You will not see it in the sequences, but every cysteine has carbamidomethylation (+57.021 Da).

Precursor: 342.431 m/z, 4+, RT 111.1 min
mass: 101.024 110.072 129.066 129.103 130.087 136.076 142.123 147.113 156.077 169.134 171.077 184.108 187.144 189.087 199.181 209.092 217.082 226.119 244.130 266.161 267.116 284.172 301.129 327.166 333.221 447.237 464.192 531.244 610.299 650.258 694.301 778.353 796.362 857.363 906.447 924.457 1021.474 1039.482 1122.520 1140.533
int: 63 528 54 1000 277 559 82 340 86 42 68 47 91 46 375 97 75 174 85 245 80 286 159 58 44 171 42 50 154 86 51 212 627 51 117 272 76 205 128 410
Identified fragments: 147.113 [y1 +K]; 284.172 [y2 +H]; 447.237 [y3 +Y]; 610.299 [y4 +Y]; 796.362 [y6 +GE]; 924.457 [y7 +K]; 1039.482 [y8 +D]; 1140.533 [y9 +T]; 129.103 [y1-H2O]; 130.087 [y1-NH3]; 266.161 [y2-H2O]; 778.353 [y6-H2O]; 906.447 [y7-H2O]; 1021.474 [y8-H2O]; 1122.520 [y9-H2O]; 199.181 [a2]; 189.087 [int(TD-CO)]; 217.082 [int(TD)]; 244.130 [int(DK)]; 301.129 [int(YH)]; 464.192 [int(YYH)]; 110.072 [immonium H]; 136.076 [immonium Y]
Possible identities: {"IITDKGEYYHK": 0.99}
Formula: C63H95N15O19
Calculated mass: 1365.6929 Da
Matched intensity: 84%
Bond coverage: 8 of 10
Order taken from the database: G6-E7

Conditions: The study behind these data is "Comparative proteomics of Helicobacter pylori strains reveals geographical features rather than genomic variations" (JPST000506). Conditions of this sample: organism: Helicobacter pylori. The sample was digested using trypsin.